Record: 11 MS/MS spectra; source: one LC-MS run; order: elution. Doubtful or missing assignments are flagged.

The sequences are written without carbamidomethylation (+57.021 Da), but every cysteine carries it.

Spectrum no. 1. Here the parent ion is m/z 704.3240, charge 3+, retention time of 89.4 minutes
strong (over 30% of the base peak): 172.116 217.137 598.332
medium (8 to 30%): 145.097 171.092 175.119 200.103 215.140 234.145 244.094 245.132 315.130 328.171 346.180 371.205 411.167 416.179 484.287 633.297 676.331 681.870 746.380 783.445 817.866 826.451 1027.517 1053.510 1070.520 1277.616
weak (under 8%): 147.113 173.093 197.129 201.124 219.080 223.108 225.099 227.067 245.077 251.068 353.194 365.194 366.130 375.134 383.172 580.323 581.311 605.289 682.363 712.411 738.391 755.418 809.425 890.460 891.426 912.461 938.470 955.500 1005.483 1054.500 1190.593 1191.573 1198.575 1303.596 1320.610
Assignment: MLTAQDMSYDEARN(+0.98)LHSK
ID confidence: 75%
Other candidates: MLTAQDMSYDEAR(+0.98)NLHSK (20%)
Too few site-determining ions to place the modification firmly.
From protein: Spectrin beta chain, non-erythrocytic 1 (SPTBN1, Q01082); Precursor neutral mass: 2109.950 Da
Identified fragments (best match): 145.097 [internal TA-CO]; 147.113 [y1]; 173.093 [internal TA]; 197.129 [internal LT-H2O]; 200.103 [internal AQ]; 215.140 [internal LT]; 217.137 [a2]; 219.080 [internal MS]; 225.099 [internal HS]; 227.067 [internal DE-H2O]; 234.145 [y2]; 244.094 [internal QD]; 245.077 [internal DE]; 245.132 [b2]; 315.130 [internal AQD]; 328.171 [b3-H2O]; 346.180 [b3]; 353.194 [y3-H2O]; 366.130 [internal SYD]; 371.205 [y3]; 375.134 [internal QDM]; 416.179 [internal TAQD]; 484.287 [y4]; 581.311 [y5-H2O]; 738.391 [y6-NH3]; 755.418 [y6]; 809.425 [y7-NH3]; 826.451 [y7]; 938.470 [y8-NH3]; 955.500 [y8]; 1053.510 [y9-NH3]; 1070.520 [y9]; 1303.596 [y11-NH3]; 1320.610 [y11]

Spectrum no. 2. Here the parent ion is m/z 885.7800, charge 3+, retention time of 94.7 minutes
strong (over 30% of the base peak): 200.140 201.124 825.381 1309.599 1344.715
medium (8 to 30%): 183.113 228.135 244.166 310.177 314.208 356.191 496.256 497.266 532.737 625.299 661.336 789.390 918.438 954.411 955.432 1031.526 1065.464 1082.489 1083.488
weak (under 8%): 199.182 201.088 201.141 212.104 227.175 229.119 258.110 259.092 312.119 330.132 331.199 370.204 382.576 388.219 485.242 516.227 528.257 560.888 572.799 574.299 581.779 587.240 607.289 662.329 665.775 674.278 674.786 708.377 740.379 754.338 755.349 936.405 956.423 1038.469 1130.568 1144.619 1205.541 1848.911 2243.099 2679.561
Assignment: DIRAQYESIAAKNLQEAEEWYK
ID confidence: 90%
Other candidates: none close
Elemental formula: C118H179N31O39; Intensity explained: 41%; From protein: Peripherin (PRPH, P41219); Precursor neutral mass: 2654.318 Da
Identified fragments: 201.124 [a2]; 229.119 [b2]; 310.177 [y2]; 312.119 [internal EAE-H2O]; 330.132 [internal EAE]; 356.191 [internal NLQ]; 496.256 [y3]; 532.737 [y8-H2O++]; 574.299 [b10++]; 607.289 [y4-H2O]; 625.299 [y4]; 754.338 [y5]; 825.381 [y6]; 936.405 [y7-H2O]; 954.411 [y7]; 1065.464 [y8-NH3]; 1082.489 [y8]; 1083.488 [y8 M+1]; 1130.568 [b10-NH3]; 1309.599 [y10]

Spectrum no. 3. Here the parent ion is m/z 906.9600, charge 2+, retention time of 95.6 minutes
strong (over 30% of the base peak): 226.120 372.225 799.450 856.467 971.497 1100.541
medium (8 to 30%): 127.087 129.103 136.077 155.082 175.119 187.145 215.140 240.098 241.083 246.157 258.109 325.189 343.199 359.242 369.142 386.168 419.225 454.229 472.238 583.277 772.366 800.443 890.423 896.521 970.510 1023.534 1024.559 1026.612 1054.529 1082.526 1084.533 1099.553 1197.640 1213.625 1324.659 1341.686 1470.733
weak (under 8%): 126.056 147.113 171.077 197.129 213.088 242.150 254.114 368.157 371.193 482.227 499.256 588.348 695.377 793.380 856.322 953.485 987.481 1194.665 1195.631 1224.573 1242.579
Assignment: TLQEQLEN(+0.98)GPNTQLAR
ID confidence: 99%
Other candidates: none close
Elemental formula: C75H125N23O29; Intensity explained: 61%; From protein: Ribosome-binding protein 1 (RRBP1, Q9P2E9); Precursor neutral mass: 1811.905 Da
Identified fragments: 127.087 [internal GP-CO]; 155.082 [internal GP]; 175.119 [y1]; 187.145 [a2]; 197.129 [b2-H2O]; 215.140 [b2]; 240.098 [internal QE-H2O]; 242.150 [internal LQ]; 246.157 [y2]; 258.109 [internal QE]; 325.189 [b3-H2O]; 343.199 [b3]; 359.242 [y3]; 368.157 [internal QEQ-H2O]; 371.193 [internal LQE]; 386.168 [internal QEQ]; 454.229 [b4-H2O]; 472.238 [b4]; 499.256 [internal LQEQ]; 583.277 [b5-NH3]; 588.348 [y5]; 695.377 [b6-H2O]; 799.450 [y7]; 856.467 [y8]; 953.485 [y9-H2O]; 971.497 [y9]; 1082.526 [y10-H2O]; 1100.541 [y10]; 1213.625 [y11]; 1324.659 [y12-NH3]; 1341.686 [y12]; 1470.733 [y13]

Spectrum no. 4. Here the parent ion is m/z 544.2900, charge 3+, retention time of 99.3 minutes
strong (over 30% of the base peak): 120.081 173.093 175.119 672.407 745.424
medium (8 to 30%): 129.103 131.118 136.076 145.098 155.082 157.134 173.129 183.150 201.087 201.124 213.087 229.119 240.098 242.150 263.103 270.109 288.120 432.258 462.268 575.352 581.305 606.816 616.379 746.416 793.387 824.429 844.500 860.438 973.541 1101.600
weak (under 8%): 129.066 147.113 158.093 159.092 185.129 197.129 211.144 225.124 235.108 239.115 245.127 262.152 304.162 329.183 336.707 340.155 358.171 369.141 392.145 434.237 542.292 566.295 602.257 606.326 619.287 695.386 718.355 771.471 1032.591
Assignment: AESLQQEVEALKER picked at isotope +1
ID confidence: 90%
Other candidates: none close
Elemental formula: C68H116N20O26; Intensity explained: 29%; From protein: Dynactin subunit 1 (DCTN1, Q14203); Precursor neutral mass: 1629.848 Da (M+1 peak)
Identified fragments: 158.093 [y1-NH3]; 173.093 [a2]; 175.119 [y1]; 201.087 [b2]; 270.109 [b3-H2O]; 288.120 [b3]; 304.162 [y2]; 329.183 [internal SLQ]; 432.258 [y3]; 542.292 [y9-H2O++]; 606.326 [y10-H2O++]; 606.816 [y10-NH3++]; 616.379 [y5]; 745.424 [y6]; 973.541 [y8]; 1101.600 [y9]

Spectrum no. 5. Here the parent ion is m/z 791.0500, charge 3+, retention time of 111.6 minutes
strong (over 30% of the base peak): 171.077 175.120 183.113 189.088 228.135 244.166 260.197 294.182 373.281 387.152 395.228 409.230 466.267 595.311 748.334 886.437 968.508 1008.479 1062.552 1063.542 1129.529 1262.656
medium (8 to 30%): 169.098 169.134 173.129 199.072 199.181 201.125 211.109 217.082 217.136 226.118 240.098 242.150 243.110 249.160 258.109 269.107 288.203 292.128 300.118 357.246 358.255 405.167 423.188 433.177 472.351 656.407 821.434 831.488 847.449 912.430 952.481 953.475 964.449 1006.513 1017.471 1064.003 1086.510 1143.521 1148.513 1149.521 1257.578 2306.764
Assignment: INQEEQRPVQMMYQEATFK picked at isotope +1
ID confidence: 80%
Other candidates: INQEEQRPVQ(+0.98)MMYQEATFK (5%)
From protein: Serpin B9 (SERPINB9, P50453); Precursor neutral mass: 2370.128 Da (M+1 peak)
Identified fragments (best match): 211.109 [b2-NH3]; 228.135 [b2]; 294.182 [y2]; 395.228 [y3]; 466.267 [y4]; 595.311 [y5]; 886.437 [y7]; 1017.471 [y8]; 1148.513 [y9]; 1149.521 [y9 M+1]

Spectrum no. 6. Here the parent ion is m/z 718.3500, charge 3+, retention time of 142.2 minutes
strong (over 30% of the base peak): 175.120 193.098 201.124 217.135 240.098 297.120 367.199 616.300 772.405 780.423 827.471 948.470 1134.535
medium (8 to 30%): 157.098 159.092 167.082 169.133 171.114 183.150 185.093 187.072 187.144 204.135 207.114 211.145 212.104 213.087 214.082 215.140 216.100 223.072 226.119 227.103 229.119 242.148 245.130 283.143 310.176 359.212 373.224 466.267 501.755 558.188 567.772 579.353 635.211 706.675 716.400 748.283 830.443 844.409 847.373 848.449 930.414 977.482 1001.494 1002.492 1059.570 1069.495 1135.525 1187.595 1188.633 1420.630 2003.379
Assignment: EQGYDPFKEDLNHLVGYK picked at isotope +1
ID confidence: 90%
Other candidates: none close
Elemental formula: C98H142N24O31; Intensity explained: 26%; From protein: Nucleotide triphosphate diphosphatase NUDT15 (NUDT15, Q9NV35); Precursor neutral mass: 2152.028 Da (M+1 peak)
Identified fragments: 240.098 [b2-H2O]; 297.120 [b3-H2O]; 310.176 [y2]; 367.199 [y3]; 373.224 [internal PFK]; 466.267 [y4]; 579.353 [y5]; 716.400 [y6]; 780.423 [y13++]; 830.443 [y7]; 1187.595 [y10]

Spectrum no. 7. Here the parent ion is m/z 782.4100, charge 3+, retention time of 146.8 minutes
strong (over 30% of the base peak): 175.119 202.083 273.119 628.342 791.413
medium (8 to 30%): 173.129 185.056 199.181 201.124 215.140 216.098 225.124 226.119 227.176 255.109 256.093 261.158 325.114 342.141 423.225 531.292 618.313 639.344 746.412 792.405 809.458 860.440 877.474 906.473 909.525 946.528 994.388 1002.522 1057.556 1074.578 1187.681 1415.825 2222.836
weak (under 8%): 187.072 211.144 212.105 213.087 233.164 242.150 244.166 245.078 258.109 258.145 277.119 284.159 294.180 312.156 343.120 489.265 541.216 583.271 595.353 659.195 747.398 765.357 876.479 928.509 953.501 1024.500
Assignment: SNASLTNNQNLIQSLKEDLNK picked at isotope +1
ID confidence: 65%
Other candidates: SNASLTNNQN(+0.98)LIQSLKEDLNK (5%); SNASLTNN(+0.98)QNLIQSLKEDLNK (5%); SNASLTN(+0.98)NQNLIQSLKEDLNK (5%)
From protein: Nucleoprotein TPR (TPR, P12270); Precursor neutral mass: 2344.208 Da (M+1 peak)
Identified fragments (best match): 185.056 [b2-NH3]; 202.083 [b2]; 255.109 [b3-H2O]; 256.093 [b3-NH3]; 261.158 [y2]; 273.119 [b3]; 342.141 [b4-H2O]; 343.120 [b4-NH3]; 489.265 [y4]; 618.313 [y5]; 746.412 [y6]; 877.474 [y15-NH3++]; 928.509 [y8-H2O]; 946.528 [y8]; 1057.556 [y9-NH3]; 1074.578 [y9]; 1187.681 [y10]

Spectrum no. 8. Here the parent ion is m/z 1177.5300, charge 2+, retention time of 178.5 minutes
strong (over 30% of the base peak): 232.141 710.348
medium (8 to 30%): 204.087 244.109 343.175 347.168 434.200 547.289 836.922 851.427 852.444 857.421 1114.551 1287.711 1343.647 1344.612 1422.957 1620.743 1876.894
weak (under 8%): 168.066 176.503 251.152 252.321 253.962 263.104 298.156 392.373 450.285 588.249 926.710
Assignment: WGVFDEYNNDEKFYLSN(+0.98)GR
ID confidence: 99%
Other candidates: none close
Elemental formula: C107H144N26O35; Intensity explained: 66%; From protein: Calcium-activated chloride channel regulator 1 (CLCA1, A8K7I4); Precursor neutral mass: 2353.045 Da
Identified fragments: 232.141 [y2]; 244.109 [b2]; 263.104 [internal FD]; 343.175 [b3]; 347.168 [y3]; 434.200 [y4]; 547.289 [y5]; 710.348 [y6]; 857.421 [y7]; 1114.551 [y9]; 1343.647 [y11]; 1620.743 [y13]

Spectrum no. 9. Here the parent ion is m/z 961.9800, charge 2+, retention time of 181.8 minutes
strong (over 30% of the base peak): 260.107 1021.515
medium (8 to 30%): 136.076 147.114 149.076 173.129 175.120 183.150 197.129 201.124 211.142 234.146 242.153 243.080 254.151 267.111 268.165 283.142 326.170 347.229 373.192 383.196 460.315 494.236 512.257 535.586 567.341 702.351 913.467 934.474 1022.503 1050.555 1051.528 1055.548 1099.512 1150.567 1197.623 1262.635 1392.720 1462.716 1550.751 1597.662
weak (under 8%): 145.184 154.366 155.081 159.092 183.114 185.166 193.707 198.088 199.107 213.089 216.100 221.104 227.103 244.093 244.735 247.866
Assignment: MQLSAELQSDTEEILSK picked at isotope +1
ID confidence: 90%
Other candidates: none close
Elemental formula: C80H136N20O32S; Intensity explained: 35%; From protein: U5 small nuclear ribonucleoprotein 200 kDa helicase (SNRNP200, O75643); Precursor neutral mass: 1921.945 Da (M+1 peak)
Identified fragments: 147.114 [y1]; 234.146 [y2]; 243.080 [b2-NH3]; 260.107 [b2]; 347.229 [y3]; 373.192 [b3]; 460.315 [y4]; 934.474 [y8]; 1021.515 [y9]; 1462.716 [y13]

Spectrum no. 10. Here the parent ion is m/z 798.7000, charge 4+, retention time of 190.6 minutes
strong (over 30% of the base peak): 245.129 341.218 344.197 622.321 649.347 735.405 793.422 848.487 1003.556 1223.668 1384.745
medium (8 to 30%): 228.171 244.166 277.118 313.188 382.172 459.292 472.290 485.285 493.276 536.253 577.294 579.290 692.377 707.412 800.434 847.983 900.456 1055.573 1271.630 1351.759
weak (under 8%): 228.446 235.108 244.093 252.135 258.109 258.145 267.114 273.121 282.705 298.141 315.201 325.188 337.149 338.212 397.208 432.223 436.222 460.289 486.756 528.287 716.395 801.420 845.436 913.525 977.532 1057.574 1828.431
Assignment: LKEFMPPGLQELIPFVKPAPIEQEPSKK picked at isotope +1
ID confidence: 90%
Other candidates: none close
Elemental formula: C150H240N34O40S; Intensity explained: 42%; From protein: Serine--tRNA ligase, cytoplasmic (SARS1, P49591); Precursor neutral mass: 3190.771 Da (M+1 peak)
Identified fragments: 252.135 [internal PPG]; 313.188 [internal PSK]; 344.197 [internal PFV]; 459.292 [y4]; 472.290 [internal PFVK]; 493.276 [internal PPGLQ]; 528.287 [y9++]; 536.253 [internal KEFM]; 622.321 [internal PPGLQE]; 649.347 [b5]; 692.377 [b12++]; 716.395 [y6]; 845.436 [y7]; 847.983 [y15++]; 848.487 [y15++ M+1]; 900.456 [b8]; 1055.573 [y9]; 1223.668 [y11]; 1351.759 [y12]

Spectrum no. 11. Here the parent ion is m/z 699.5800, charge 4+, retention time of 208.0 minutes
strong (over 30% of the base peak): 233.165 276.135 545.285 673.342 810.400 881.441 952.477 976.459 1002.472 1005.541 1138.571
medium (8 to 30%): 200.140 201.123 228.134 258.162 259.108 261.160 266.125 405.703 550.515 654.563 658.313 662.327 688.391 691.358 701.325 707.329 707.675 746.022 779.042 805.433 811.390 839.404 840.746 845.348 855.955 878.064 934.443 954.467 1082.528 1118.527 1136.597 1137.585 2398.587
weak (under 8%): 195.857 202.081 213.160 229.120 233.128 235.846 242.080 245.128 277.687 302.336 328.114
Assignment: FQWVDGSRWNFAYWAAHQPWSR
ID confidence: 90%
Other candidates: none close
Elemental formula: C134H171N37O31; Intensity explained: 48%; From protein: Bone marrow proteoglycan (PRG2, P13727); Precursor neutral mass: 2794.291 Da
Identified fragments: 245.128 [y2-NH3]; 259.108 [b2-NH3]; 266.125 [internal HQ]; 276.135 [b2]; 405.703 [y6++]; 545.285 [y4]; 673.342 [y5]; 707.329 [y17+++]; 810.400 [y6]; 840.746 [y20+++]; 881.441 [y7]; 952.477 [y8]; 976.459 [b8]; 1138.571 [y9]

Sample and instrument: This sample is of Homo sapiens origin. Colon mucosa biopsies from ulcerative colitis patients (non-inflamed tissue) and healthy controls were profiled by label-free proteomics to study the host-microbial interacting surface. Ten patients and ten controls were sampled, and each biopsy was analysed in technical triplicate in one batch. The sample: material: colon mucosa biopsy (sigmoid); clinical group: healthy control; method: nanoLC C18, Q Exactive Plus, positive DDA, label-free. The proteins underwent trypsin digestion. Fragmentation | HCD.